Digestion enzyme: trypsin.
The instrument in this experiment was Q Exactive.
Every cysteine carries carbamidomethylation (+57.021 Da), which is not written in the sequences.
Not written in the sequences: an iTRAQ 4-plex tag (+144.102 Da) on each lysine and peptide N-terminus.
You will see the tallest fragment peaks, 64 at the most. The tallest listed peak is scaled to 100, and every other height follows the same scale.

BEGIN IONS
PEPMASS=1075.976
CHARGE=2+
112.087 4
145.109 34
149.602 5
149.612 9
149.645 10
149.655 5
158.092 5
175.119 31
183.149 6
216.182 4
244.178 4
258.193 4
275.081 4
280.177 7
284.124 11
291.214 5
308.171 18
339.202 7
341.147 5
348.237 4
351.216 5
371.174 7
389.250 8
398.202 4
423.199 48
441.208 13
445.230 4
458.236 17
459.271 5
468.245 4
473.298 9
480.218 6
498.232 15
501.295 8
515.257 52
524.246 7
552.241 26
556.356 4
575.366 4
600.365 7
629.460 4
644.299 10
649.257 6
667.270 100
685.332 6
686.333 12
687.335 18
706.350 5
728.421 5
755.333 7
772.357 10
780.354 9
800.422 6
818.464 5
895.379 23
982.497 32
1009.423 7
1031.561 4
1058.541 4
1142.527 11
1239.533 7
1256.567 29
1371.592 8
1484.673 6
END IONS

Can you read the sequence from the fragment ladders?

The 2+ precursor ion, m/z 1075.976, has neutral mass 2149.937 Da.

y-ion series, C-terminus onward, starting at 19.018 (water plus a proton):
y1 175.119: +156.101 = R
y? 458.236: +283.117 = possibly P + W (order not shown)
y? 515.257: +57.021 = G
y? 644.299: +129.042 = E
y? 772.357: +128.058 = Q
y? 982.497: +210.140 = possibly L/I + P (order not shown)
y? 1142.527: +160.030 = C(+57.02)
y? 1256.567: +114.040 = N
y? 1371.592: +115.025 = D
y? 1484.673: +113.081 = L/I
The gap from the last y ion to the whole peptide (MH+) is 666.27, which corresponds to a stretch that the mass alone does not identify

Starting from a proton (1.007), the b series reads from the N-terminus:
b1 308.171: +307.164 = Y with the terminal +144.10
b2 423.199: +115.028 = D
b3 552.241: +129.042 = E
b4 667.270: +115.029 = D
b5 780.354: +113.084 = L/I
b6 895.379: +115.025 = D
b7 1009.423: +114.044 = N

Partial sequence: YDEDLDNC[210.140]QEG[283.117]R. I and L are not distinguished.

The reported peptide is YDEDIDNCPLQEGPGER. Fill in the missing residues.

PL weighs 210.137, for the gap of 210.140.
PGE weighs 283.117, for the gap of 283.117.
Peptide mass: 2149.934 Da (calculated).

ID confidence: 99%
Peak labels:
m/z 667.270: b4
m/z 515.257: y5
m/z 423.199: b2
m/z 145.109: intact tag
m/z 982.497: y9
m/z 175.119: y1
m/z 1256.567: y11
m/z 552.241: b3
m/z 895.379: b6
m/z 308.171: b1
m/z 458.236: y4
m/z 498.232: y5-17
m/z 441.208: y4-17
m/z 1142.527: y10
m/z 284.124: int. EGP
m/z 772.357: y7
m/z 644.299: y6
m/z 780.354: b5
m/z 1371.592: y12
m/z 280.177: a1
m/z 371.174: int. CPL
m/z 339.202: int. PLQ
m/z 1239.533: y11-17
m/z 1009.423: b7
m/z 524.246: a3
m/z 755.333: y7-17
m/z 1484.673: y13
m/z 649.257: b4-18
m/z 341.147: int. EGPG
m/z 158.092: y1-17
m/z 468.245: int. PLQE
m/z 275.081: int. NC
m/z 112.087: Imm-R-17